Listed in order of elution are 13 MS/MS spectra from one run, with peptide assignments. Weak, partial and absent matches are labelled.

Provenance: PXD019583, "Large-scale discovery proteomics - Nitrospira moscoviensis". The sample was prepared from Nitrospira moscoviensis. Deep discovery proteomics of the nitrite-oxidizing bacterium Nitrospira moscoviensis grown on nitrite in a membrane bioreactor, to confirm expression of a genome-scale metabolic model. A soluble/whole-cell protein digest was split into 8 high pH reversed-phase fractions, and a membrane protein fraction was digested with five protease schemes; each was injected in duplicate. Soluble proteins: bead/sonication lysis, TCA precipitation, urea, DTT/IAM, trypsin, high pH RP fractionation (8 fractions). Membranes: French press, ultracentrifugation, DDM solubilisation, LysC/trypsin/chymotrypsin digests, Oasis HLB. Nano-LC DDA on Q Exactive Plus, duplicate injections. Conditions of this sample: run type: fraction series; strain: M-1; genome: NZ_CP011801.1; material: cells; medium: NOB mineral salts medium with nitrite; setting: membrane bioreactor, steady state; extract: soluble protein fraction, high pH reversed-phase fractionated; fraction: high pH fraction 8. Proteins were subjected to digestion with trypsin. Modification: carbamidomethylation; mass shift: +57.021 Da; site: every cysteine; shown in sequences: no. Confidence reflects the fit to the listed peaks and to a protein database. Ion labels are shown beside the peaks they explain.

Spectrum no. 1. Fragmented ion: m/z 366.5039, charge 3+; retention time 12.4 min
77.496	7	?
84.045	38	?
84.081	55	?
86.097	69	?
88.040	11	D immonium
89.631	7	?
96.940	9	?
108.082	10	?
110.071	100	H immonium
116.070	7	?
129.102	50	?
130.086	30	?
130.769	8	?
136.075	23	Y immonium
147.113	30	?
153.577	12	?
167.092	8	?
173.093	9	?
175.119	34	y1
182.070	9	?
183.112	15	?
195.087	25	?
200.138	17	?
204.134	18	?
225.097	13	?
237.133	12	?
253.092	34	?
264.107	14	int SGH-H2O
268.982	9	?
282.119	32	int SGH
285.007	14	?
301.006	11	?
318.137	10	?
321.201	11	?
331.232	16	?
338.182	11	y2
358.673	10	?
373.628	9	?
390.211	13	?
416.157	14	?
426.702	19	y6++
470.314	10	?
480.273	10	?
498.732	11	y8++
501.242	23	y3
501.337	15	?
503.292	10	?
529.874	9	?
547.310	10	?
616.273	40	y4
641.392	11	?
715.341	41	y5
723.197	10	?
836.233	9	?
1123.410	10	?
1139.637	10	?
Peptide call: TSGHVDYYR
Confidence in the match: 99%
PTMs: none | Molecular formula: C48H68N14O16 | Mass error: -3.5 ppm | Bonds covered: 7 of 8 | Organism: Nitrospira moscoviensis

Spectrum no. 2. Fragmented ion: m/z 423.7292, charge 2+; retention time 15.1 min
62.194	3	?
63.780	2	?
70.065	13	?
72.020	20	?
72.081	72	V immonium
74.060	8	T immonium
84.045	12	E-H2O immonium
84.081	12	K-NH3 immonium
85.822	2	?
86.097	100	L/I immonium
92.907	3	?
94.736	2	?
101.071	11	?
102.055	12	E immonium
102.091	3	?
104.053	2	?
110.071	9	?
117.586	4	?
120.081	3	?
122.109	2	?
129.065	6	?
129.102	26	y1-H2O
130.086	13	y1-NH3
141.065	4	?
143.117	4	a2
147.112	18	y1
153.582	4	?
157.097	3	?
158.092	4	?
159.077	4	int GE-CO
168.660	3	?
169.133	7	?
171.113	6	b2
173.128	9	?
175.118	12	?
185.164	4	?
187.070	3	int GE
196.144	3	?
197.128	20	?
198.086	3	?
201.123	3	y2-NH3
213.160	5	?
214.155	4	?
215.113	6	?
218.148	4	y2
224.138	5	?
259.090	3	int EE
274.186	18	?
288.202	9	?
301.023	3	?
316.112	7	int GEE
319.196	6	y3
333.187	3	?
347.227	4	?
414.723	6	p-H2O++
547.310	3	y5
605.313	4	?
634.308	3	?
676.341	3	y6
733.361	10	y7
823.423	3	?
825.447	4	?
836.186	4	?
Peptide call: LGEEVTAK
Confidence in the match: 99%
PTMs: none | Molecular formula: C36H63N9O14 | Mass error: -6.6 ppm | Bonds covered: 6 of 7 | Organism: Nitrospira moscoviensis

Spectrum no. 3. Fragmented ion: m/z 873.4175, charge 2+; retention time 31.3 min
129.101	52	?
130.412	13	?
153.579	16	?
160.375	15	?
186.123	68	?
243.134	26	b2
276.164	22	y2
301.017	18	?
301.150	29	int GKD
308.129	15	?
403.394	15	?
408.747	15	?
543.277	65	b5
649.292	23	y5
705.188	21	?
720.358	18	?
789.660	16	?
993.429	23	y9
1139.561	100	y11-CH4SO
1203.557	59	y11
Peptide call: IEGKDPLTGGEPM(+15.99)ETR
Confidence in the match: 90%
PTMs: oxidation on M13 | Molecular formula: C72H120N20O28S | Mass error: -5.6 ppm | Bonds covered: 5 of 15

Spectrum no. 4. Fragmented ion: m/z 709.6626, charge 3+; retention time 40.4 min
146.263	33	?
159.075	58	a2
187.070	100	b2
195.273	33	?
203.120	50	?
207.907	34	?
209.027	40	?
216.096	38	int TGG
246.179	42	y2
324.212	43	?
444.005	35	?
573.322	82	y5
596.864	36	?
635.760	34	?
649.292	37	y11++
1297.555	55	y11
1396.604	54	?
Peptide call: GETGGVMVVDDYGHHPTEVK
Confidence in the match: 60%

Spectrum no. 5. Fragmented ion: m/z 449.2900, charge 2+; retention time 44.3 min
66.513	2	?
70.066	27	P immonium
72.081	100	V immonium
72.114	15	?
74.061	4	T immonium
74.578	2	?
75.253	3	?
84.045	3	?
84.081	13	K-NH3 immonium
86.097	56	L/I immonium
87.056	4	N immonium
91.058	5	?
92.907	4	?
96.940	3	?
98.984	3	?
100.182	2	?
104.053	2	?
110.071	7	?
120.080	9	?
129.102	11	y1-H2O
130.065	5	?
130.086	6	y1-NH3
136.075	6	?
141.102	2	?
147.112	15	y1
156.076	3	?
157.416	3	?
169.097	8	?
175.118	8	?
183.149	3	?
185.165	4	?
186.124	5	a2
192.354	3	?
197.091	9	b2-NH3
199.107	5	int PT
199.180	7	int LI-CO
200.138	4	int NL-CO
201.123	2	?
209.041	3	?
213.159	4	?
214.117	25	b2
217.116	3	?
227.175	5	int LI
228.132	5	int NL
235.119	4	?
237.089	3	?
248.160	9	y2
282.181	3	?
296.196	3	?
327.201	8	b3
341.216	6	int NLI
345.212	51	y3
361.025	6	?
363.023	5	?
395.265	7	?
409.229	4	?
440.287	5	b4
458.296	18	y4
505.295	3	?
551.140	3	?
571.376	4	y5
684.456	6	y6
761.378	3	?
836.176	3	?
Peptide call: VNLILPTK
Confidence in the match: 99%
PTMs: none | Molecular formula: C42H76N10O11 | Mass error: -4.5 ppm | Bonds covered: 6 of 7 | Organism: Nitrospira moscoviensis

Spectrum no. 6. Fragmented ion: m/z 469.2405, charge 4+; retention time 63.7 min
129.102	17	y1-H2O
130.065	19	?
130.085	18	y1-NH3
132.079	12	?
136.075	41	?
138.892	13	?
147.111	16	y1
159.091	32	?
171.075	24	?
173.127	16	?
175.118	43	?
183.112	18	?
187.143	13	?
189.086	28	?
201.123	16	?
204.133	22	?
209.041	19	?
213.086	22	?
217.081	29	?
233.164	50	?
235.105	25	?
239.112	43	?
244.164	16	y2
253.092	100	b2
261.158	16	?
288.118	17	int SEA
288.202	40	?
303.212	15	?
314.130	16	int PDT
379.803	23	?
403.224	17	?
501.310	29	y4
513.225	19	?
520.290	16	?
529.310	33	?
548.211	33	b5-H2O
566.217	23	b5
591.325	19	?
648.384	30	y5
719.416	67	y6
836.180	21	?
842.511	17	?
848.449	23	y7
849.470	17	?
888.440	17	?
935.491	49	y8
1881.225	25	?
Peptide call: DHPDTIFLSEAFTRPK
Confidence in the match: 99%
PTMs: none | Molecular formula: C85H128N22O26 | Mass error: -2.2 ppm | Bonds covered: 9 of 15 | Organism: Nitrospira moscoviensis

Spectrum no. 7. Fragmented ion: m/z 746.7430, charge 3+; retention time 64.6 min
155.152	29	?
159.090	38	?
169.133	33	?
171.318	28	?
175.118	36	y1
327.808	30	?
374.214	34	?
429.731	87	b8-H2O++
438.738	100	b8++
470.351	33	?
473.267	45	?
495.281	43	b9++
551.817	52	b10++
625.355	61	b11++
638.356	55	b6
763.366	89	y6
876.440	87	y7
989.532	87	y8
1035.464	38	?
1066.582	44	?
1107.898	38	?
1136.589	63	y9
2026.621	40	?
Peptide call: GRPIVDHTLLFLLNAHHER
Confidence in the match: 90%
PTMs: none | Molecular formula: C101H160N32O26 | Mass error: -4.9 ppm | Bonds covered: 8 of 18 | Organism: Nitrospira moscoviensis

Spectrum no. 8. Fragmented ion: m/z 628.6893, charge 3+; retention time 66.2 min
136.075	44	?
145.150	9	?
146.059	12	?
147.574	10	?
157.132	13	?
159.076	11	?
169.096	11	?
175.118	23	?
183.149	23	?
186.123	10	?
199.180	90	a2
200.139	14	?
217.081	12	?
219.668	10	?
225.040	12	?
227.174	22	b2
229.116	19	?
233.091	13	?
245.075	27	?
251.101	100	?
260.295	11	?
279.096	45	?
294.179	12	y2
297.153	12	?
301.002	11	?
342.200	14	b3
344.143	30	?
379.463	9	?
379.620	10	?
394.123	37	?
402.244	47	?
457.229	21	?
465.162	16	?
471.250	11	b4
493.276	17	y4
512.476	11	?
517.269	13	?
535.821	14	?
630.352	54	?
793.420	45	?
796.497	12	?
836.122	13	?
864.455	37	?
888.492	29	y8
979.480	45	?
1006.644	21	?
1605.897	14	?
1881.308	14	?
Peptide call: LIDEVLAKNPAQVAQFK
Confidence in the match: 90%
PTMs: none | Molecular formula: C86H142N22O25 | Mass error: -3.0 ppm | Bonds covered: 6 of 16 | Organism: Nitrospira moscoviensis
Apparently also in the isolation window: DYDAYLDLNR/2 at m/z 629.29, with 175.118 y1, 279.096 b2, 394.123 b3, 402.244 y3, 465.162 b4, 517.269 y4, 630.352 y5, 793.420 y6, 864.455 y7, 979.480 y8

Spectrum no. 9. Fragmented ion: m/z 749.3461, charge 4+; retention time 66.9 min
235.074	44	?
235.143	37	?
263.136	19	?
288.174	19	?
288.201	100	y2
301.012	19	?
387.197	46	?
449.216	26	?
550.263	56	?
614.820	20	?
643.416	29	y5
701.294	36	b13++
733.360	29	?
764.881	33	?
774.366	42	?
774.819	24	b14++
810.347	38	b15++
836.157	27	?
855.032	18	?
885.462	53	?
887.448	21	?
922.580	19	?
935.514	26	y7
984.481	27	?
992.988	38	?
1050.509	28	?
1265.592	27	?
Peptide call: SYRPM(+15.99)PSEGGHADFAPNNDYEIELLR
Confidence in the match: 60%

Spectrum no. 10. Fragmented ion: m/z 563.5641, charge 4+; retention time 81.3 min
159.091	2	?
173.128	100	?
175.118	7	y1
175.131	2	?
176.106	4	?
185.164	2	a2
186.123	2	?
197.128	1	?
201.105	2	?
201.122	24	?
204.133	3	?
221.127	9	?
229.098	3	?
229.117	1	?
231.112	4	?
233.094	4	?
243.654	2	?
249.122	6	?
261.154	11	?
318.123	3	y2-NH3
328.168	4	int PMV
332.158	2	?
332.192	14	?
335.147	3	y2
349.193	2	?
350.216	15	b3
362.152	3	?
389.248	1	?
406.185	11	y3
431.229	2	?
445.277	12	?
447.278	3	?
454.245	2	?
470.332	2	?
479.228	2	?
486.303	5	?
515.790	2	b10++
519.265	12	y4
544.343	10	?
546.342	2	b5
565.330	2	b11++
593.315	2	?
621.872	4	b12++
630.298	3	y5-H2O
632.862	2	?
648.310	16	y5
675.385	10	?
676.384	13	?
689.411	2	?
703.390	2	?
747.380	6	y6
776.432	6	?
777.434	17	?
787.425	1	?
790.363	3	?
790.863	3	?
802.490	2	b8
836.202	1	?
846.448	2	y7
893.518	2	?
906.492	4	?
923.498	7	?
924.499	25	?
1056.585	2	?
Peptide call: VLHPVAGKPMVLYVVELACR
Confidence in the match: 99%
PTMs: only the fixed ones | Molecular formula: C103H171N27O25S2 | Mass error: -4.8 ppm | Bonds covered: 13 of 19 | Organism: Nitrospira moscoviensis

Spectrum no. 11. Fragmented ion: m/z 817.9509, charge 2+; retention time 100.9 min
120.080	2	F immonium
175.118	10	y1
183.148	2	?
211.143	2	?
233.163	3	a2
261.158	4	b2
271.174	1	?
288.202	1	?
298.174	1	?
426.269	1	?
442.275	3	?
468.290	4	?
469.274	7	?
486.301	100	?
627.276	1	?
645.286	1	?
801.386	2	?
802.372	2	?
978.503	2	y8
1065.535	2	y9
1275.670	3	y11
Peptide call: LFVPLSPFMIESVR
Confidence in the match: 90%
PTMs: none | Molecular formula: C78H123N17O19S | Mass error: -1.8 ppm | Bonds covered: 5 of 13 | Organism: Nitrospira moscoviensis

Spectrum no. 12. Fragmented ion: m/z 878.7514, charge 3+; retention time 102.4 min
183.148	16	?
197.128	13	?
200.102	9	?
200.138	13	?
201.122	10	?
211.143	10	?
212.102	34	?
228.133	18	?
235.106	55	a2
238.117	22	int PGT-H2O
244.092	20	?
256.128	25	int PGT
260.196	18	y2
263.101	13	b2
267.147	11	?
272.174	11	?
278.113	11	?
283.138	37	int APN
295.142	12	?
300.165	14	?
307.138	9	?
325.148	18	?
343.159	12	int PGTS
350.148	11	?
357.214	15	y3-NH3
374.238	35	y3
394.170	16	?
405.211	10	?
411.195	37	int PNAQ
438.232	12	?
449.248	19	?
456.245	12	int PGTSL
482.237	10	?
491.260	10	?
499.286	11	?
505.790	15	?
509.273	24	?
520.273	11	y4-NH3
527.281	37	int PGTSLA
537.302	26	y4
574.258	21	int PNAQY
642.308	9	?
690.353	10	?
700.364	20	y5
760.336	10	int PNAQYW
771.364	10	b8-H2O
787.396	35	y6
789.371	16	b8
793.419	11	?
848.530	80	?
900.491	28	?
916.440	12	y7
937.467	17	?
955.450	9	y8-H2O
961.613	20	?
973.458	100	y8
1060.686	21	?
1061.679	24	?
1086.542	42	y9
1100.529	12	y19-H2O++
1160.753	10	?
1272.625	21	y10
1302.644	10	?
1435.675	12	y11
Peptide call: DFPGTSLAPNAQYWLGESYYNLK
Confidence in the match: 99%
PTMs: none | Molecular formula: C123H172N28O37 | Mass error: -4.3 ppm | Bonds covered: 12 of 22 | Organism: Nitrospira moscoviensis

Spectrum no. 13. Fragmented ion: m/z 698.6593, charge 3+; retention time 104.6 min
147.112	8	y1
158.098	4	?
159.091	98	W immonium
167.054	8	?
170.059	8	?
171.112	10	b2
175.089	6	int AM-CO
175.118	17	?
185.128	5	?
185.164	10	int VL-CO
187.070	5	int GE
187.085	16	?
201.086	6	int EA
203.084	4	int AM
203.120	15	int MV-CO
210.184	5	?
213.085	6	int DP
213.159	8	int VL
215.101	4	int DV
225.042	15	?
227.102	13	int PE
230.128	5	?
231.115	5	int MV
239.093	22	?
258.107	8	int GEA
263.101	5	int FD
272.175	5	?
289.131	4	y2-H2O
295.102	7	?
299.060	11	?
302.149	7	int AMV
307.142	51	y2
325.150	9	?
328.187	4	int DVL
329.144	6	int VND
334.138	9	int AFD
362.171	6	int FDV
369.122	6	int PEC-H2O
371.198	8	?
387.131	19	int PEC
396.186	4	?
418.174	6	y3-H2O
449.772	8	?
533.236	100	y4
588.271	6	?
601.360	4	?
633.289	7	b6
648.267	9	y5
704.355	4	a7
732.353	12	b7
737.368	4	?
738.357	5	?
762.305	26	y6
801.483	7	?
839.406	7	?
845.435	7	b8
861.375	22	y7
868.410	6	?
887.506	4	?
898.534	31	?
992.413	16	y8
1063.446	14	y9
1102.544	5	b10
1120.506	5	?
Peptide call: LGEAFDVLWAMVNDPECK
Confidence in the match: 99%
PTMs: only the fixed ones | Molecular formula: C93H140N22O29S2 | Mass error: -1.8 ppm | Bonds covered: 12 of 17 | Organism: Nitrospira moscoviensis